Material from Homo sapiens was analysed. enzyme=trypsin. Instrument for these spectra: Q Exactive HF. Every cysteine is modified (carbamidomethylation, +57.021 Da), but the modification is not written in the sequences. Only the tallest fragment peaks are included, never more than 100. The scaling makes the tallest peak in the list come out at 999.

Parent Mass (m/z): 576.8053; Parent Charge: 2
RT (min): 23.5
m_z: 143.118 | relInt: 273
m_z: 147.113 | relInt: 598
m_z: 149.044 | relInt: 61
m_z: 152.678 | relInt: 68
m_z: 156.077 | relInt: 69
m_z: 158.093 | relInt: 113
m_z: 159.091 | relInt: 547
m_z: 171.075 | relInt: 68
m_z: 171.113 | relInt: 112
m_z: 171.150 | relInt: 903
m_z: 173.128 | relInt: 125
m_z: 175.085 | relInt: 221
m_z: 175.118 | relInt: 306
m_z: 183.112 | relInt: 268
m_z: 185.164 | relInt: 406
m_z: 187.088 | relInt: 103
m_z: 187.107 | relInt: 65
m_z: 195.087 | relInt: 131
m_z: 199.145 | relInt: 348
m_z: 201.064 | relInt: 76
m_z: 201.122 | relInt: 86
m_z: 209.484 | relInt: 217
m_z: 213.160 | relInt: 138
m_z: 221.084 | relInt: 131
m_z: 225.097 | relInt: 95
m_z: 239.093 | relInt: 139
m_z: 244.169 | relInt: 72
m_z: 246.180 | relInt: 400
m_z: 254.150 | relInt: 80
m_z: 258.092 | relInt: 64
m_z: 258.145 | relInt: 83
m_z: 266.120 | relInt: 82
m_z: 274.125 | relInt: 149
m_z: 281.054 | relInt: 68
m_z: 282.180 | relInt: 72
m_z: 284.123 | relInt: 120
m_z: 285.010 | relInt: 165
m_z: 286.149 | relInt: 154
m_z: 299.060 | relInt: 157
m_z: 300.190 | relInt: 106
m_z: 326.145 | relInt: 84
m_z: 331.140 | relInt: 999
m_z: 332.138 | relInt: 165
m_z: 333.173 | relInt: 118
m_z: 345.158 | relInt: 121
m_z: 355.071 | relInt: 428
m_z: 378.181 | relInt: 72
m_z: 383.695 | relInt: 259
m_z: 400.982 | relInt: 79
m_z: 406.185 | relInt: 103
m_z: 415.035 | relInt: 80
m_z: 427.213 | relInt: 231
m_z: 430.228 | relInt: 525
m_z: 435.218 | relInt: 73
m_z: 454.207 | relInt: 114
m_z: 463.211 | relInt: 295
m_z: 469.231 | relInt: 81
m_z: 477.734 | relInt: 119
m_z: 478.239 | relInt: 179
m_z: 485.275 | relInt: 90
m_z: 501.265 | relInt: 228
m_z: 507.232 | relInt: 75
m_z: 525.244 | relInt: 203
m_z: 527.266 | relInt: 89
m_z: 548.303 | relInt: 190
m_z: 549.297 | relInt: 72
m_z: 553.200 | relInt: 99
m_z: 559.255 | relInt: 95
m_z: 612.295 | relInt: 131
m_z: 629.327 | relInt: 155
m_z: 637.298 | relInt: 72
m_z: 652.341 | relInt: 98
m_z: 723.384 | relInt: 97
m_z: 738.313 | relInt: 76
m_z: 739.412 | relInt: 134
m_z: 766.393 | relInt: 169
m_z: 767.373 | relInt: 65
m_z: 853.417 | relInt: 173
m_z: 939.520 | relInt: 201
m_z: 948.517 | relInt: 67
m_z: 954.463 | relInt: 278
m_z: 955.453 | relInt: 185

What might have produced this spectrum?
  VVTSHQAPGEK [99%]

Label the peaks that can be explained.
[(171.150, "a2"), (147.113, "y1"), (430.228, "y4"), (199.145, "b2"), (954.463, "y9"), (383.695, "y7^2"), (427.213, "y8^2"), (501.265, "y5"), (853.417, "y8"), (766.393, "y7"), (629.327, "y6"), (612.295, "y6-17"), (284.123, "int(PGE)"), (477.734, "y9^2"), (333.173, "y3"), (454.207, "int(TSHQ)"), (300.190, "b3"), (652.341, "b6"), (723.384, "b7"), (527.266, "y10^2"), (326.145, "int(TSH)"), (258.145, "y2-18"), (469.231, "y9-17^2"), (282.180, "b3-18")]

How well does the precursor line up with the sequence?
Theoretical m/z 576.8040; mass error +2.2 ppm.

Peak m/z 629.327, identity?
m/z 629.327 is due to y6, that is, the last 6 residues (QAPGEK), charge 1+.

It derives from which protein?
Zinc-alpha-2-glycoprotein (AZGP1, P25311), residues 210 to 220.